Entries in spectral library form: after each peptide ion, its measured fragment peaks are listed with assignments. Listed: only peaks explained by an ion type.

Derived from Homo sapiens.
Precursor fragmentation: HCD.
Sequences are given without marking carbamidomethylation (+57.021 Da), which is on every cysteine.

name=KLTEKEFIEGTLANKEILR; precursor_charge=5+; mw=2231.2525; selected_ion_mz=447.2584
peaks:
120.08|16% imm. F
158.09|3% y1-NH3
175.12|10% y1
288.20|15% y2
319.54|9% y8(3+)
321.20|16% y5-NH3(2+)
329.72|3% y5(2+)
386.74|12% y6(2+)
401.29|19% y3
413.74|4% y7-NH3(2+)
422.26|100% y7(2+)
429.74|3% b7-H2O(2+)
438.75|24% b7(2+)
443.66|95% parent-H2O(5+)
443.86|67% parent-NH3(5+)
444.06|30% parent-NH3(5+) isotope
444.26|14% parent-NH3(5+) 2nd isotope
444.46|4% parent-NH3(5+) 3rd isotope
472.28|5% b4
478.80|63% y8(2+)
495.29|31% b8(2+)
518.30|3% internal KEFI
529.32|6% y9(2+)
530.33|16% y4
548.83|18% y10-H2O(2+)
557.83|54% y10(2+)
588.32|12% b10(2+)
600.37|4% b5
613.35|23% y11-H2O(2+)
622.35|13% y11(2+)
629.84|12% b11-H2O(2+)
638.85|11% b11(2+)
658.43|6% y5
772.47|11% y6
843.50|10% y7
Match confidence: 99%

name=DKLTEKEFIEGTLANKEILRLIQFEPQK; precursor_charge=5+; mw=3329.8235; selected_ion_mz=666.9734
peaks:
120.08|6% imm. F
129.10|31% y1-H2O
147.11|7% y1
226.12|35% b2-H2O
244.13|21% b2
339.20|8% b3-H2O
357.21|11% b3
372.23|18% y3
422.72|7% b7(2+)
458.26|4% b4
496.26|8% b8(2+)
547.99|4% y13(3+)
552.80|11% b9(2+)
587.31|6% b5
617.32|6% b10(2+)
636.38|6% y10(2+)
648.34|4% y5
649.67|4% b17(3+)
650.00|5% b17(3+) isotope
663.57|68% parent-NH3(5+)
663.77|100% parent-NH3(5+) isotope
663.97|70% parent-NH3(5+) 2nd isotope
664.17|34% parent-NH3(5+) 3rd isotope
687.38|6% b18(3+)
692.92|13% y11(2+)
700.07|20% y18(3+)
700.41|32% y18(3+) isotope
715.40|6% b6
743.09|36% y19(3+)
743.42|60% y19(3+) isotope
757.44|26% y12(2+)
780.78|15% y20(3+)
781.12|25% y20(3+) isotope
788.41|5% b14(2+)
821.49|4% y13(2+)
829.80|9% y21(3+)
830.14|18% y21(3+) isotope
845.43|5% b15(2+)
991.50|4% b8
Match confidence: 99%

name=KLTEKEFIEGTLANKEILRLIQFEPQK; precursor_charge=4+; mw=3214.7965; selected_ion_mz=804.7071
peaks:
120.08|5% imm. F
129.10|32% y1-H2O
147.11|8% y1
242.19|5% b2
372.23|30% y3
472.28|5% b4
495.29|7% b8(2+)
559.81|5% b9(2+)
600.37|3% b5
638.85|7% b11(2+)
692.93|6% y11(2+)
695.39|8% b12(2+)
700.08|7% y18(3+)
700.40|11% y18(3+) isotope
743.09|4% y19(3+)
743.42|8% y19(3+) isotope
757.45|8% y12(2+)
772.69|17% y26(4+)
772.93|25% y26(4+) isotope
776.39|2% y6
800.22|25% parent-H2O(4+)
800.46|80% parent-NH3(4+)
800.70|100% parent-NH3(4+) isotope
800.95|91% parent-NH3(4+) 2nd isotope
821.49|6% y13(2+)
829.81|2% y21(3+)
851.98|4% b15(2+)
878.52|9% y14(2+)
914.03|21% y15(2+)
916.51|3% b16(2+)
948.87|22% b24(3+)
949.20|45% b24(3+) isotope
970.58|7% y16(2+)
989.57|4% b8
992.22|21% y25(3+)
1021.11|5% y17(2+)
1023.92|2% b26(3+)
1029.91|19% y26(3+)
1049.60|16% y18(2+)
1114.14|9% y19(2+)
1114.63|14% y19(2+) isotope
1170.68|3% y20(2+)
Match confidence: 99%

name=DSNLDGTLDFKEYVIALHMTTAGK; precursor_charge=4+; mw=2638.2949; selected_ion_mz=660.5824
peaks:
110.07|1% imm. H
120.08|2% imm. F
129.10|2% y1-H2O
136.08|3% imm. Y
147.11|2% y1
175.07|18% a2
185.06|2% b2-H2O
200.14|6% internal NL-CO
202.08|2% internal SN
203.07|14% b2
228.13|4% internal NL
289.12|2% a3
299.10|7% b3-H2O
317.11|18% b3
373.19|5% y7(2+)
402.20|4% a4
430.19|6% b4
465.25|4% y9(2+)
477.27|2% y5
521.79|2% y10(2+)
528.19|2% b5-NH3
545.22|2% b5
570.31|8% y15(3+)
571.32|4% y11(2+)
608.31|5% y6
608.65|2% y16(3+)
610.07|2% y22(4+)
646.35|6% y17(3+)
656.09|7% parent-H2O(4+)
656.33|17% parent-NH3(4+)
656.58|13% parent-NH3(4+) isotope
680.03|6% y18(3+)
699.04|51% y19(3+)
717.38|2% y13(2+)
737.38|100% y20(3+)
745.37|9% y7
775.07|43% y21(3+)
781.43|1% y14(2+)
813.09|43% y22(3+)
854.95|2% y15(2+)
858.45|2% y8
912.47|4% y16(2+)
929.49|5% y9
969.01|2% y17(2+)
1042.57|3% y10
1048.05|1% y19(2+)
1105.57|2% y20(2+)
1106.07|4% y20(2+) isotope
Match confidence: 99%

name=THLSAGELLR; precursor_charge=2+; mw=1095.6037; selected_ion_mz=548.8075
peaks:
110.07|7% imm. H
158.09|1% y1-NH3
175.12|9% y1
211.12|7% a2
221.10|4% b2-H2O
223.16|4% internal HL-CO
239.11|73% b2
251.15|5% internal HL
271.18|2% y2-NH3
334.19|3% b3-H2O
352.20|28% b3
401.29|4% y3
439.23|2% b4
489.28|3% y9-H2O(2+)
498.28|16% y9(2+)
539.80|4% parent-H2O(2+)
587.35|10% y5
658.39|13% y6
727.41|1% y7-H2O
728.39|1% y7-NH3
745.42|75% y7
809.42|2% b8
840.50|5% y8-H2O
858.50|100% y8
Match confidence: 99%